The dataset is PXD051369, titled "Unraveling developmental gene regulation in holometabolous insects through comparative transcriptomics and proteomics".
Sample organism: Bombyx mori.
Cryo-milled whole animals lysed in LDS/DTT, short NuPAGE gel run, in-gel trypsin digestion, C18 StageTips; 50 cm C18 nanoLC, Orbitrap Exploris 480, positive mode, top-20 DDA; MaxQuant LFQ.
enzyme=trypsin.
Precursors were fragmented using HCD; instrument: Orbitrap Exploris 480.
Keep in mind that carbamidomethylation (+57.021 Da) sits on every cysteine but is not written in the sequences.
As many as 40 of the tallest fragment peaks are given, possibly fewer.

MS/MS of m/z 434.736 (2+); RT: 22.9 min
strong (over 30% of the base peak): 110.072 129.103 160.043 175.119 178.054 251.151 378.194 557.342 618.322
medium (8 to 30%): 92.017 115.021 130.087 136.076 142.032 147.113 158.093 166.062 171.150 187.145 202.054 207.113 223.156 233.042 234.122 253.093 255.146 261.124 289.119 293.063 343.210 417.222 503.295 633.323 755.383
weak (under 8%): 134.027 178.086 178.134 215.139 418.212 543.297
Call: LHDQLSR (prob. 0.95)
Modified residues: none; Elemental formula: C36H61N13O12; Intensity explained: 36%; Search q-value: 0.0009; From protein: asparaginase (A0A8R1WP55); Residues: 233-239; Residues the ladder does not order: Q4-S6
Annotated peaks: 378.19 = y6++, 618.32 = y5, 175.12 = y1, 110.07 = imm(H), 251.15 = b2, 503.30 = y4, 223.16 = a2, 158.09 = y1-NH3, 755.38 = y6